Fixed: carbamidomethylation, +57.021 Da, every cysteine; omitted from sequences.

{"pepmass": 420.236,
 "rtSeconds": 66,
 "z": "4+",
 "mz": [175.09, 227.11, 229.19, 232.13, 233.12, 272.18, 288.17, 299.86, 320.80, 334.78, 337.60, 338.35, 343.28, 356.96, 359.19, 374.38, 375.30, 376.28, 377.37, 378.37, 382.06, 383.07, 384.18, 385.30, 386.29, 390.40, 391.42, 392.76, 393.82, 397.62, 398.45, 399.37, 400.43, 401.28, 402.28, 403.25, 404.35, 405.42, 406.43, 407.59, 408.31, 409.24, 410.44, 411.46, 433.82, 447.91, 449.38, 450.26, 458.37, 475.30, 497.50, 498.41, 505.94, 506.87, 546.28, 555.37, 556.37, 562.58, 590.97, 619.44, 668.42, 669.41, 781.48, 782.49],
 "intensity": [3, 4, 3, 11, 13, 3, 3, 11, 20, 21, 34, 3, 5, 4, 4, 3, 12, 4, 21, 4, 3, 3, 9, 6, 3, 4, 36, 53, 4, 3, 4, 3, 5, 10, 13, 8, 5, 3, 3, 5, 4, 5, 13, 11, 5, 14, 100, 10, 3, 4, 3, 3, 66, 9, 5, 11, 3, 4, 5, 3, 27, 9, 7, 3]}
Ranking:
1. LRDLGLLIVDEEHR	99%
Mods: none
Explained intensity: 60%
Bonds covered: 6 of 13
Neutral mass: 1676.915 Da
What each peak is:
m/z 175.09: y(1) +R
m/z 392.76: y(6)^2
m/z 449.38: y(7)^2 +I
m/z 299.86: y(7)^3
m/z 505.94: y(8)^2 +L
m/z 337.60: y(8)^3
m/z 375.30: y(9)^3 +L
m/z 590.97: y(10)^2 +G
m/z 555.37: b(5)
m/z 668.42: b(6) +L
m/z 334.78: b(6)^2
m/z 781.48: b(7) +L
m/z 391.42: b(7)^2
m/z 447.91: b(8)^2 +I
m/z 556.37: b(5) iso1
m/z 669.41: b(6) iso1
m/z 782.49: b(7) iso1

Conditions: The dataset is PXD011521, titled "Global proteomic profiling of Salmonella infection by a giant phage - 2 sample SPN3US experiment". Enzyme used for proteolysis: trypsin. Instrument | LTQ Orbitrap Velos. Fragments were measured at unit resolution, so match them within 0.5 m/z.